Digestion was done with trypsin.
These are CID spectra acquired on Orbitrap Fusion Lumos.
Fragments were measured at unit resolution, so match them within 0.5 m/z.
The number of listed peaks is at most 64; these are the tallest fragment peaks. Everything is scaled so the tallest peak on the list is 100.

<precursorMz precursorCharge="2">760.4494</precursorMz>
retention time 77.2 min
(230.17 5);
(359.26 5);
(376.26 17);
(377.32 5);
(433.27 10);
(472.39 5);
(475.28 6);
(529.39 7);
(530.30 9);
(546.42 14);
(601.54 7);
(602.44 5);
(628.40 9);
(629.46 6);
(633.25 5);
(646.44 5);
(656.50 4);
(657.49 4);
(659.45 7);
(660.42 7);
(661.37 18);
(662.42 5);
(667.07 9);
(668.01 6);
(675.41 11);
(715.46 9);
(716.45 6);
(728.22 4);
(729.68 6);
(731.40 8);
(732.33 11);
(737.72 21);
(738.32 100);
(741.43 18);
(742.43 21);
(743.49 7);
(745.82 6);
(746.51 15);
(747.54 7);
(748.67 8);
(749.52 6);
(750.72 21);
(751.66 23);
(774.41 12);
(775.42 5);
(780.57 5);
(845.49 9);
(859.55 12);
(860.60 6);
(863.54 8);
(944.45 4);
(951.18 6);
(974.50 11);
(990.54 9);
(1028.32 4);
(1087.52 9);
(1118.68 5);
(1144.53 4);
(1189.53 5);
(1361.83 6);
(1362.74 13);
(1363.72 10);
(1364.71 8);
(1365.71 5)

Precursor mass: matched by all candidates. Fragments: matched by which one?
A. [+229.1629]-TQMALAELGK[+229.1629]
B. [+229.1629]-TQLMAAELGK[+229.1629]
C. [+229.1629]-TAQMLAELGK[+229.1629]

Answer: C

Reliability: near certain
Explained peaks: y1-NH3+ = 359.26; y1+ = 376.26; y1+ iso1 = 377.32; y2+ = 433.27; y3-NH3+ = 529.39; b3+ = 530.30; y3+ = 546.42; a4+ = 633.25; y4-H2O+ = 657.49; b4+ = 661.37; b4+ iso1 = 662.42; y4+ = 675.41; y5+ = 746.51; y5+ iso1 = 747.54; prec-H2O++ = 751.66; b5+ = 774.41; b5+ iso1 = 775.42; b6+ = 845.49; y6+ = 859.55; y6+ iso1 = 860.60; b7+ = 974.50; y7+ = 990.54; b8+ = 1087.52; y8+ = 1118.68; b9+ = 1144.53; y9+ = 1189.53